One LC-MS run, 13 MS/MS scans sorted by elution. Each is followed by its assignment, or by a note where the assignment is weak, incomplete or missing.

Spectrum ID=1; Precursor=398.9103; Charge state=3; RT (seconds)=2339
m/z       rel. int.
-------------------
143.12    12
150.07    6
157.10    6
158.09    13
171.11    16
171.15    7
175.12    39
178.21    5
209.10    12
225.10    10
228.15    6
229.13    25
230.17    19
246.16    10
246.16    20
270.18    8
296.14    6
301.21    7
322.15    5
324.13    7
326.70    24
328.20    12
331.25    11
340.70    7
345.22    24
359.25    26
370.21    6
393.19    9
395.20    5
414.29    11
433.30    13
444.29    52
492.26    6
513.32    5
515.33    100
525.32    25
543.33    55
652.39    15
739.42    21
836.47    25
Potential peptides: no confident match

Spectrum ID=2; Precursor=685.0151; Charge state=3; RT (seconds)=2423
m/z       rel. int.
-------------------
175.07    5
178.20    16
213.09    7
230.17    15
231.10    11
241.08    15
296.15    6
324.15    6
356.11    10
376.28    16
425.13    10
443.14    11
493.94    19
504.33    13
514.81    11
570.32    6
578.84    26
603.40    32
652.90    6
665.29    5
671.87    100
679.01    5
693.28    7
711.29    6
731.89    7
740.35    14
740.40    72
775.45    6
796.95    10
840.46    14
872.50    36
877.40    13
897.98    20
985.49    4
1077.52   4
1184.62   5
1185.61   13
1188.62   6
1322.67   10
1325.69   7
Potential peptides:
* EEDSLHWQRPGDVQK[TMT6plex] 99%
Ion assignments:
y1 +K[TMT6plex] 376.28
y2 +Q 504.33
y3 +V 603.40
y5 +GD 775.45
y6 +P 872.50
y7²⁺ +R 514.81
y8²⁺ +Q 578.84
y9²⁺ +W 671.87
y10²⁺ +H 740.40
y11²⁺ +L 796.95
y12²⁺ +S 840.46
y13²⁺ +D 897.98
b6 711.29
y8-NH3²⁺ 570.32
y10-NH3²⁺ 731.89
b2-H2O 241.08
b3-H2O 356.11
b4-H2O 443.14
b6-H2O 693.28
a2 231.10
parent-H2O³⁺ 679.01
int HW-CO 296.15
int HW 324.15
whole tag 230.17

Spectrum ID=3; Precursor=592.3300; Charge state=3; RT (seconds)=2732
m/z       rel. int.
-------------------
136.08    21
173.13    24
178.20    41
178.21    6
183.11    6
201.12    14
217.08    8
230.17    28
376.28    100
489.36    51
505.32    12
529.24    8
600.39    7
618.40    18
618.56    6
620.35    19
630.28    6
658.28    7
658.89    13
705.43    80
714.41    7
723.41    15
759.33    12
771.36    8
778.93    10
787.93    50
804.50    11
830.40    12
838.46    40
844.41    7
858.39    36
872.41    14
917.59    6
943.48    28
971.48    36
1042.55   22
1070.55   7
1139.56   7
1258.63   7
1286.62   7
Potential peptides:
* VTEENRELVSELK[TMT6plex] 99%
Ion assignments:
y1 +K[TMT6plex] 376.28
y2 +L 489.36
y3 +E 618.40
y4 +S 705.43
y5 +V 804.50
y6 +L 917.59
y9²⁺ +NRE 658.89
y10²⁺ +E 723.41
y11²⁺ +E 787.93
y12²⁺ +T 838.46
b2 +VT 201.12
b7 858.39
b8 +L 971.48
b9 +V 1070.55
b11 +SE 1286.62
y3-H2O 600.39
y10-H2O²⁺ 714.41
y11-H2O²⁺ 778.93
b2-H2O 183.11
b10-H2O 1139.56
a2 173.13
a7 830.40
a8 943.48
a9 1042.55
a11 1258.63
int SE 217.08
int EENR 529.24
whole tag 230.17

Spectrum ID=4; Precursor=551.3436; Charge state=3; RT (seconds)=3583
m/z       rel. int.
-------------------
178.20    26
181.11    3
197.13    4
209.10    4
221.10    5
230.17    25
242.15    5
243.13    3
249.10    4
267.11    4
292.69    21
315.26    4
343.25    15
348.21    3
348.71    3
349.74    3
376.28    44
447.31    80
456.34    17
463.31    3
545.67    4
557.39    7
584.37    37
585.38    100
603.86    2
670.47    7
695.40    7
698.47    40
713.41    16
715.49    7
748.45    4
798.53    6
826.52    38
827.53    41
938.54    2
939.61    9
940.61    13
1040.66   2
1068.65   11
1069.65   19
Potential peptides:
* [TMT6plex]-LLEIQLEHAK[TMT6plex] 99%
Ion assignments:
y1 +K[TMT6plex] 376.28
y2 +A 447.31
y3 +H 584.37
y3²⁺ 292.69
y4 +E 713.41
b1 +[TMT6plex]-L 343.25
b2 +L 456.34
b3 +E 585.38
b4 +I 698.47
b5 +Q 826.52
b6 +L 939.61
b7 +E 1068.65
y4-H2O 695.40
y4-H2O²⁺ 348.21
a1 315.26
a3 557.39
a4 670.47
a5 798.53
a7 1040.66
int HA-CO 181.11
int HA 209.10
int IQ 242.15
int LE 243.13
int EH-H2O 249.10
int EH 267.11
whole tag 230.17

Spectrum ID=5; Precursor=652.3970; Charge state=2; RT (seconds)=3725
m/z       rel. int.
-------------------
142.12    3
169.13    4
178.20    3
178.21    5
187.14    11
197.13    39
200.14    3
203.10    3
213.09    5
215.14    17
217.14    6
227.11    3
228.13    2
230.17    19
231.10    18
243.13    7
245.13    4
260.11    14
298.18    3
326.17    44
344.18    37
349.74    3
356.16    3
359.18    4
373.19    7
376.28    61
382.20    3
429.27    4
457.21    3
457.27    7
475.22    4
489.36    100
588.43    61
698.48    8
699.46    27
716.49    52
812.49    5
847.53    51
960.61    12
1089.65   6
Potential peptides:
* ITELMQVLK[TMT6plex] 99%
Ion assignments:
y1 +K[TMT6plex] 376.28
y2 +L 489.36
y3 +V 588.43
y4 +Q 716.49
y5 +M 847.53
y6 +L 960.61
y7 +E 1089.65
b2 +IT 215.14
b3 +E 344.18
b4 +L 457.27
y4-H2O 698.48
y4-NH3 699.46
b2-H2O 197.13
b3-H2O 326.17
a2 187.14
a4 429.27
int QV-CO 200.14
int TE-CO 203.10
int TE-H2O 213.09
int LM-CO 217.14
int QV 228.13
int TE 231.10
int EL 243.13
int LM 245.13
int MQ 260.11
int MQV 359.18
int LMQ 373.19
int TELM 475.22
whole tag 230.17

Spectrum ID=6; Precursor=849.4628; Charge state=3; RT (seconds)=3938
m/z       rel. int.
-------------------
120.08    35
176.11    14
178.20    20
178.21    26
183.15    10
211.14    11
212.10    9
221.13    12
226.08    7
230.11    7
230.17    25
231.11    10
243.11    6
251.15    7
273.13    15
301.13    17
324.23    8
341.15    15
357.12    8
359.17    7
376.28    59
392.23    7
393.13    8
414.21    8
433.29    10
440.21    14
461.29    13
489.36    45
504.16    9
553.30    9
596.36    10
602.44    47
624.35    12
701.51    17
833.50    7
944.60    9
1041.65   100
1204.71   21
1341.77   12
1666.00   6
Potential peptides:
* FTQNMM[Oxidation]LPIIHYPNEVIIK[TMT6plex] 50%
* FTQNM[Oxidation]MLPIIHYPNEVIIK[TMT6plex] 40%
Ion assignments for the first candidate:
y1 +K[TMT6plex] 376.28
y2 +I 489.36
y3 +I 602.44
y4 +V 701.51
y6 +NE 944.60
y7 +P 1041.65
y8 +Y 1204.71
y9 +H 1341.77
b2-H2O 231.11
b3-H2O 359.17
a2 221.13
int LP-CO 183.15
int LP 211.14
int PN 212.10
int TQ 230.11
int QN 243.11
int IH 251.15
int HY-CO 273.13
int HY 301.13
int LPI 324.23
int PNE 341.15
int NMM[Oxidation] 393.13
int IHY 414.21
int PNEV 440.21
int PIIH 461.29
int PNEVI 553.30
int PIIHY 624.35
imm. F 120.08
whole tag 230.17

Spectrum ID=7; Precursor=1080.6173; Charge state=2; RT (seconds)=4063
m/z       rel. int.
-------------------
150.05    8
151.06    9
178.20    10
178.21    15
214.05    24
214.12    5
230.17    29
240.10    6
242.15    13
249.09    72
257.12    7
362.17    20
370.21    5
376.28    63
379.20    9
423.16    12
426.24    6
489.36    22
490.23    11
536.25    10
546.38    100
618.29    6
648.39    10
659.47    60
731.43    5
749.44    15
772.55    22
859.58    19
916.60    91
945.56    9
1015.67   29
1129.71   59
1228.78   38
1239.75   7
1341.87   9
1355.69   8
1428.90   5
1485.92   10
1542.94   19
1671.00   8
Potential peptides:
* TM[Oxidation]IQQGGSIVNVGSIIGLK[TMT6plex] 99%
Ion assignments:
y1 +K[TMT6plex] 376.28
y2 +L 489.36
y3 +G 546.38
y4 +I 659.47
y5 +I 772.55
y6 +S 859.58
y7 +G 916.60
y8 +V 1015.67
y9 +N 1129.71
y10 +V 1228.78
y11 +I 1341.87
y12 +S 1428.90
y13 +G 1485.92
y14 +G 1542.94
y15 +Q 1671.00
b2 +TM[Oxidation] 249.09
b3 +I 362.17
b4 +Q 490.23
b5 +Q 618.29
b4-CH4SO 426.24
int VN 214.12
int IQ 242.15
int QQ 257.12
int IQQ 370.21
whole tag 230.17

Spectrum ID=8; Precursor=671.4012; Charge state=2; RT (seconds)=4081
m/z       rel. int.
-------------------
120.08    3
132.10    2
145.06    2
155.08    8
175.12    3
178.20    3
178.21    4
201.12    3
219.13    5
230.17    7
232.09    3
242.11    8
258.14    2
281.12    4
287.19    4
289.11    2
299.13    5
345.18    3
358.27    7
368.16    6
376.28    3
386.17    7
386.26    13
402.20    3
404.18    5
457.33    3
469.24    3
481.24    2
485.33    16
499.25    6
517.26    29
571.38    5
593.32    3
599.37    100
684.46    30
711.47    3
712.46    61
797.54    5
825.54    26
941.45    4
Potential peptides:
* [TMT6plex]-GVVNILPGSGSL 99%
Ion assignments:
y1 +L 132.10
y2 +S 219.13
y6 517.26
b1 +[TMT6plex]-G 287.19
b2 +V 386.26
b3 +V 485.33
b4 +N 599.37
b5 +I 712.46
b6 +L 825.54
y2-H2O 201.12
y3-H2O 258.14
y4-H2O 345.18
y5-H2O 402.20
y6-H2O 499.25
a2 358.27
a3 457.33
a4 571.38
a5 684.46
a6 797.54
int GS 145.06
int PG 155.08
int SGS 232.09
int PGS 242.11
int GSGS 289.11
int PGSG 299.13
int PGSGS 386.17
whole tag 230.17

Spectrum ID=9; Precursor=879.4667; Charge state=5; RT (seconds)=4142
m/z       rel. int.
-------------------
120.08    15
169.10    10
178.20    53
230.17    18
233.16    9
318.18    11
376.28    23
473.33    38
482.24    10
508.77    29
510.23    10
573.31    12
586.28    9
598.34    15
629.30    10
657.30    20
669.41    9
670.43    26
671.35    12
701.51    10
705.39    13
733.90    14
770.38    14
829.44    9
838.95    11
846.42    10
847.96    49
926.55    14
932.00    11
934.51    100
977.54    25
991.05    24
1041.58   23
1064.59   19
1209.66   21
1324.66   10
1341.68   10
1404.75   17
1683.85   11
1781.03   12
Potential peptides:
* [TMT6plex]-EVDWSQNTAIFSPAISPTHPGEGLVLRPLC[Carbamidomethyl]TADLNK[TMT6plex] selected as M+1 55%
Ion assignments:
y1 +K[TMT6plex] 376.28
y17²⁺ 1041.58
b3 +[TMT6plex]-EVD 573.31
b5 +WS 846.42
y14-H2O 1781.03
imm. F 120.08
whole tag 230.17

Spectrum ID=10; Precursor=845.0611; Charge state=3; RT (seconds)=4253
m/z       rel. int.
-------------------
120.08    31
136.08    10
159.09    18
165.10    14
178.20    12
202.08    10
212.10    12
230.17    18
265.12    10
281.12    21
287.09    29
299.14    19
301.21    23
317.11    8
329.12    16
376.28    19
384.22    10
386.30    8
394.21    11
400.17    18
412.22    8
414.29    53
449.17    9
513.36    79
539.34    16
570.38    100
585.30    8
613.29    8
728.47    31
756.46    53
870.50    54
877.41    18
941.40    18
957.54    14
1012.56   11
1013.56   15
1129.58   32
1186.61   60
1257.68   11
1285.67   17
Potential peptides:
* [TMT6plex]-ALVGWNSGDGVFC[Carbamidomethyl]PGGSISNM[Oxidation]Y 98%
Ion assignments:
y2 +M[Oxidation]Y 329.12
y9 941.40
b1 +[TMT6plex]-A 301.21
b2 +L 414.29
b3 +V 513.36
b4 +G 570.38
b5 +W 756.46
b6 +N 870.50
b7 +S 957.54
b9 +GD 1129.58
b10 +G 1186.61
b11 +V 1285.67
y2-CH4SO 265.12
y9-CH4SO 877.41
a2 386.30
a5 728.47
a11 1257.68
int NS 202.08
int PGG 212.10
int PGGS 299.14
int SGDG 317.11
int PGGSI 412.22
imm. F 120.08
imm. Y 136.08
imm. W 159.09
whole tag 230.17

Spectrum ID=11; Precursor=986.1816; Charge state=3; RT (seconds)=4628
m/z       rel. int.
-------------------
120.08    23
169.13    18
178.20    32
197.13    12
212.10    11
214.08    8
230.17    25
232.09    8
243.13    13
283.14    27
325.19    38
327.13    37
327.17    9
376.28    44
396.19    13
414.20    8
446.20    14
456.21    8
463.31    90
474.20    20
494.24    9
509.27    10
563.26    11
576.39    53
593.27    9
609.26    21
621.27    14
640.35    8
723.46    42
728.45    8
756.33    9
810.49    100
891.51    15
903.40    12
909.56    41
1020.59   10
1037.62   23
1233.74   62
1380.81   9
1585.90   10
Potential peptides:
* SGSLEFSIPGQPNDFFPVQVSFISK[TMT6plex] 90%
Ion assignments:
y1 +K[TMT6plex] 376.28
y2 +S 463.31
y3 +I 576.39
y4 +F 723.46
y5 +S 810.49
y6 +V 909.56
y7 +Q 1037.62
y9 +PV 1233.74
y10 +F 1380.81
b3 +SGS 232.09
y7-NH3 1020.59
b3-H2O 214.08
b4-H2O 327.17
b5-H2O 456.21
int PV-CO 169.13
int PV 197.13
int PN 212.10
int LE 243.13
int PGQ 283.14
int PVQ 325.19
int PND 327.13
int PNDF 474.20
int PGQPN 494.24
int PGQPND 609.26
int PNDFF 621.27
imm. F 120.08
whole tag 230.17

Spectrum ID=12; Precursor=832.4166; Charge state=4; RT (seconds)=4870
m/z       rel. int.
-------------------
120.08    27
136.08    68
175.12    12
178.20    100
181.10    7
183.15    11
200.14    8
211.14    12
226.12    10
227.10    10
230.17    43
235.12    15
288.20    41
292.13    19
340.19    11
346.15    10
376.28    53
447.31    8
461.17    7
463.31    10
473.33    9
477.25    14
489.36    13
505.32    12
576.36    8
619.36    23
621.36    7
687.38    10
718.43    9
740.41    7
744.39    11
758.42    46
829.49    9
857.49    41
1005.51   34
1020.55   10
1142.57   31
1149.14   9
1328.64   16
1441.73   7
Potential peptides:
* HPELPLAVYQVSGEFAM[Oxidation]LWHGAQAGAFDLR 90%
Ion assignments:
y1 +R 175.12
y2 +L 288.20
y10 1005.51
y11 +H 1142.57
y12 +W 1328.64
y13 +L 1441.73
b2 +HP 235.12
b4 +EL 477.25
b6 +PL 687.38
b7 +A 758.42
b8 +V 857.49
b9 +Y 1020.55
b3-H2O 346.15
b7-H2O 740.41
a8 829.49
int LP-CO 183.15
int LP 211.14
int PE 227.10
int YQ 292.13
int PEL 340.19
int PELPLA 621.36
imm. F 120.08
imm. Y 136.08

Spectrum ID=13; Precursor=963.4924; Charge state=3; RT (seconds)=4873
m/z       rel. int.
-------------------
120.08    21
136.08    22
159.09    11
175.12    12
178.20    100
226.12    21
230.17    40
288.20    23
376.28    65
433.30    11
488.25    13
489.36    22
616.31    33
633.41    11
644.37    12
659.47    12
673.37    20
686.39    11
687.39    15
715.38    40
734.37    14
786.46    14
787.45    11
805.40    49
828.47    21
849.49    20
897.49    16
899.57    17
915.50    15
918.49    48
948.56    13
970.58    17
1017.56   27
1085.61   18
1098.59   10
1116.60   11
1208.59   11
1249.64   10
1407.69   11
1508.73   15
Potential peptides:
* [TMT6plex]-N[Deamidated]GQGFALVYSITAQSTFNDLQDLR 90%
Ion assignments:
y1 +R 175.12
y2 +L 288.20
y5 +LQD 644.37
y10 1208.59
y12 +AQ 1407.69
y13 +T 1508.73
b5 734.37
b6 +A 805.40
b7 +L 918.49
b8 +V 1017.56
b10-H2O 1249.64
imm. F 120.08
imm. Y 136.08
whole tag 230.17

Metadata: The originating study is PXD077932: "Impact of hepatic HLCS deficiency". The biological source of the sample is Mus musculus. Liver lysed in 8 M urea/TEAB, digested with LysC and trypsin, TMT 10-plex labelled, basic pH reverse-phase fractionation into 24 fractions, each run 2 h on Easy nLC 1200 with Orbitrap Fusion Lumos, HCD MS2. Sample details: run type: fraction series; material: liver; genotype: Hlcs floxed; time: 24 h fasted; tmt mix: eGFP-injected control and iCre-injected Hlcs liver knockout; fraction: 9. Enzyme used for proteolysis: trypsin. Tandem mass spectra were obtained on Orbitrap Fusion Lumos by means of HCD fragmentation.